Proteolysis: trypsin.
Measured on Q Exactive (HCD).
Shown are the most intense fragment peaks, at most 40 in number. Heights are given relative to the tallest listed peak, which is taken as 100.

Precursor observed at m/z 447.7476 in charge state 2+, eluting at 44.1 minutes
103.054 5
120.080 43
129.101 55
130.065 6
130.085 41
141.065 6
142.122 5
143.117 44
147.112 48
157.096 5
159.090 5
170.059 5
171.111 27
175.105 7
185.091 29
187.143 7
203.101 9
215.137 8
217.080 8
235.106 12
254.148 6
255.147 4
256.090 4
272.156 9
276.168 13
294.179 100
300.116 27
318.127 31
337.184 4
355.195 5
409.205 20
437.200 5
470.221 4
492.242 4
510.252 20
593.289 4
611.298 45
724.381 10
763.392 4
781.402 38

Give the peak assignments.
120.080 imm F, 129.101 y1-H2O, 130.085 y1-NH3, 143.117 a2, 147.112 y1, 171.111 b2, 175.105 int. TT-CO, 185.091 int. TT-H2O, 187.143 int. IT-CO, 203.101 int. TT, 215.137 int. IT, 217.080 int. TD, 254.148 int. GIT-H2O, 272.156 int. GIT, 276.168 y2-H2O, 294.179 y2, 300.116 int. TTD-H2O, 318.127 int. TTD, 409.205 y3, 492.242 y4-H2O, 510.252 y4, 593.289 y5-H2O, 611.298 y5, 724.381 y6, 763.392 y7-H2O, 781.402 y7

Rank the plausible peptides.
LGITTDFK [0.99]

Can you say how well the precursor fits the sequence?
A theoretical m/z of 447.7502 puts the error at -5.8 ppm.

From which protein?
Small ribosomal subunit protein uS3 (rpsC, Q9L0D4), residues 12 to 19.